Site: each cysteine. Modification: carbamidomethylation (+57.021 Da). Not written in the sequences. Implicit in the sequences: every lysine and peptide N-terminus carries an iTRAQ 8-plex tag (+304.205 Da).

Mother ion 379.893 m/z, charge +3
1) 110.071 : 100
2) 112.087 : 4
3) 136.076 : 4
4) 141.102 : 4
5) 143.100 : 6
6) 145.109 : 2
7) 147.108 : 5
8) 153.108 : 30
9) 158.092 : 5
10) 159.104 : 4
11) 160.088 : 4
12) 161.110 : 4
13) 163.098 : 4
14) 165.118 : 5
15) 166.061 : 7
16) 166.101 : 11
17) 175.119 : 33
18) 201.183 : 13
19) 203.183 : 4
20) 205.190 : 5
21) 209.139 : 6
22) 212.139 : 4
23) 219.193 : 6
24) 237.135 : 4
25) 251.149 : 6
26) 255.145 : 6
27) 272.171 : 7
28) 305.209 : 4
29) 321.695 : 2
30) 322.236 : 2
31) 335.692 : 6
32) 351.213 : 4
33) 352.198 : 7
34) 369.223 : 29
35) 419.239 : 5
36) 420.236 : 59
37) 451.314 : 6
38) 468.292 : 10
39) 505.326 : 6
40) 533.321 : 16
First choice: DIHVPPR
Est. probability: 99%
Chemical formula: C44[13C]7H84N15[15N]O13 | Calculated mass: 1136.6609 Da | Share of listed intensity explained: 69% | Observed mass: 1136.657 Da | Order not shown by the fragments: none
Peak assignments: H immonium at 110.07 | R-NH3 immonium at 112.09 | y1-NH3 at 158.09 | y1 at 175.12 | internal HV-CO at 209.14 | internal HV at 237.14 | internal IH at 251.15 | y2-NH3 at 255.15 | y2 at 272.17 | tag ion at 305.21 | b3++ at 335.69 | y6-NH3++ at 351.21 | y3-NH3 at 352.20 | y3 at 369.22 | b1 at 420.24 | y4 at 468.29 | a2 at 505.33 | b2 at 533.32

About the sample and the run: Enzyme: trypsin. Mass spectrometer: Q Exactive.